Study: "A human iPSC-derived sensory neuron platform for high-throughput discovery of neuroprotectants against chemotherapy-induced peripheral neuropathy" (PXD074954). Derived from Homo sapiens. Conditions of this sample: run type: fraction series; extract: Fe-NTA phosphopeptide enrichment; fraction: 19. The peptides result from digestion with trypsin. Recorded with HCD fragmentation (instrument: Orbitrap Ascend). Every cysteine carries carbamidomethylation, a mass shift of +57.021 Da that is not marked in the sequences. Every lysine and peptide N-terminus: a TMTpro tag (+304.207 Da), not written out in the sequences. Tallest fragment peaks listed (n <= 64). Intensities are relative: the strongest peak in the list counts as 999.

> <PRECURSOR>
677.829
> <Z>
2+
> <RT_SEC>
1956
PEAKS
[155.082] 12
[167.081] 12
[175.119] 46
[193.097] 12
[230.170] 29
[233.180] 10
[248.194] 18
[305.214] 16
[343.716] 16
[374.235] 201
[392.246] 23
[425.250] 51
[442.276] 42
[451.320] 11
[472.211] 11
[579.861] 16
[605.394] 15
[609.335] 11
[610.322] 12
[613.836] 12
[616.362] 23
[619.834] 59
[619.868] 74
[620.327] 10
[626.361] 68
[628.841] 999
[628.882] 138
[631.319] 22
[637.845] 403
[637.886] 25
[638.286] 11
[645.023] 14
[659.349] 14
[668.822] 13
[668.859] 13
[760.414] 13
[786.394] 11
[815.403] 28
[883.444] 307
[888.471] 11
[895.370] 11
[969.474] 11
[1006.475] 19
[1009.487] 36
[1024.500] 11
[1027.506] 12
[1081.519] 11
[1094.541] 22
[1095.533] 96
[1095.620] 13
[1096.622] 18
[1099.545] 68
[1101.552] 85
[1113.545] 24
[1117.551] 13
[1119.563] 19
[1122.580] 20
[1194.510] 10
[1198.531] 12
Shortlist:
1) S[Phospho]PCPSPGIR | 99%
Modifications: phosphorylation on S1
Calculated monoisotopic mass: 1353.6437 Da
Share of listed intensity explained: 50%
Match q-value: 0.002
From protein: Guanine nucleotide exchange factor DBS (MCF2L, O15068)
Location: 578-586
Taxon: Homo sapiens
Order taken from the database: P4-S5, P6-I8
Ion assignments: y1 = 175.12 | y4 = 442.28 | y6 = 626.36 | y7 = 786.39 | y8 = 883.44 | b1 = 472.21 | y4-NH3 = 425.25 | y6-NH3 = 609.34 | b3-H3PO4 = 631.32 | b5-H3PO4 = 815.40 | b5-H2O = 895.37 | b7-H3PO4 = 969.47 | p-H3PO4^2 = 628.84 | p-H2O^2 = 668.82 | int. PG = 155.08 | whole tag = 305.21